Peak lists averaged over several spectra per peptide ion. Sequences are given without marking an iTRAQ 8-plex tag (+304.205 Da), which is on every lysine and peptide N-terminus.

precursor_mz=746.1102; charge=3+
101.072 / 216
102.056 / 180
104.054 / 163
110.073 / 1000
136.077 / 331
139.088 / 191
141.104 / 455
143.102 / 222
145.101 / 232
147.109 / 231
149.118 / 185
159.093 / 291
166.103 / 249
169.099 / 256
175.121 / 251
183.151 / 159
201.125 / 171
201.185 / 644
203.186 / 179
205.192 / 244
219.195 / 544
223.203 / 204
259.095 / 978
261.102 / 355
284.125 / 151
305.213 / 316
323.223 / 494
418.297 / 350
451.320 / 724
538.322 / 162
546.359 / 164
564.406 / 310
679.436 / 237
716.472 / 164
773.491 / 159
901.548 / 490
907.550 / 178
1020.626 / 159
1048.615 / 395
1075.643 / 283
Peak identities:
| m/z | ion |
|---|---|
| 451.320 | y1 +K |
| 564.406 | y2 +L |
| 679.436 | y3 +D |
| 907.550 | y5 +N(deam)L |
| 1075.643 | y7 +PA |
| 538.322 | y7^2 |
| 418.297 | b1 +I |
| 546.359 | b2 +Q |
| 716.472 | b4 +GI |
| 773.491 | b5 +G |
| 901.548 | b7 +AG |
| 1048.615 | b8 +F |
| 1020.626 | a8 |
| 284.125 | int(PAN(deam)) |
| 101.072 | immonium Q |
| 305.213 | tag ion |
Leading candidate: IQGIGAGFIPAN(deam)LDLK (prob. 0.99)
Modified residues: deamidation on N12; Formula: C89[13C]14H170N24[15N]2O28; Calculated monoisotopic mass: 2235.3088 Da; Share of listed intensity explained: 35%; Bond coverage: 11 of 15; Protein match: Cysteine synthase A (cysK, P0ABK5); Position in protein: 227-242; Protein's organism: Escherichia coli

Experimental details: The biological material was derived from Escherichia coli. Frag. method: HCD.